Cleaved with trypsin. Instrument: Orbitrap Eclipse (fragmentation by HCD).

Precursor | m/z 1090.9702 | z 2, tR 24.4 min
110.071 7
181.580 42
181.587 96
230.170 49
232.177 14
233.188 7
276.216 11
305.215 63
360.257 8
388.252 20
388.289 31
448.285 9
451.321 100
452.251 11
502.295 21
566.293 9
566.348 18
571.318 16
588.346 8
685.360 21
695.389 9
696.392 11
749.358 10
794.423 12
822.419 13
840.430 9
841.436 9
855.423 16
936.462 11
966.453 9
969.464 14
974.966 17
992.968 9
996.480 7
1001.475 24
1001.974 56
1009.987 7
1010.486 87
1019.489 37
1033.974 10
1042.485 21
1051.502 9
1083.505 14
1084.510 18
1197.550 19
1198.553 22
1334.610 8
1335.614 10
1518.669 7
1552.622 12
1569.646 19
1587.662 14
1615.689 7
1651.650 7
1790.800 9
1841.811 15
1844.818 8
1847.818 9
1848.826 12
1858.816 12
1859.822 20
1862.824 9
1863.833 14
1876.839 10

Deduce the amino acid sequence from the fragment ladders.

The precursor sits at m/z 1090.9702 with charge 2+, so the neutral mass is 2179.926 Da.

y ladder (C-terminus first), start = water + proton (19.018):
y1 451.321: +432.303 = K(+304.21)
y2 566.348: +115.027 = D
y3 695.389: +129.041 = E
y4 855.423: +160.034 = C(+57.02)
y5 969.464: +114.041 = N
y6 1083.505: +114.041 = N
y7 1197.550: +114.045 = N
y8 1334.610: +137.060 = H
From the last y ion to the intact peptide (MH+): 846.32 = residues left unassigned

b series, read from the N-terminus, beginning at a proton (1.007):
b1 452.251: +451.244 = M(+15.99) with the terminal +304.21
b2 566.293: +114.042 = N

Between the cleavages of b 566.293 and y 1334.610, by the precursor mass: 281.04 = residues left unassigned

Combined: (tmtpro)-M(ox)N(281.04 Da)HNNNC(cam)EDK(tmtpro). These steps give only the mass of each gap.

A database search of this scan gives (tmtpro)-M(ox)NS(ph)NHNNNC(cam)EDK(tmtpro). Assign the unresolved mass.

The gap of 281.04 is S(ph)N, calculated 281.041.
Calculated mass 2179.927 Da; observed 2179.926 Da.

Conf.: 99%
Labelled peaks: 110.071 -> immonium H, 305.215 -> intact tag, 451.321 -> y1, 452.251 -> b1, 502.295 -> b2-CH4SO, 566.293 -> b2, 566.348 -> y2, 695.389 -> y3, 749.358 -> b4-H3PO4, 855.423 -> y4, 969.464 -> y5, 1083.505 -> y6, 1084.510 -> y6 isotope, 1197.550 -> y7, 1198.553 -> y7 isotope, 1334.610 -> y8, 1335.614 -> y8 isotope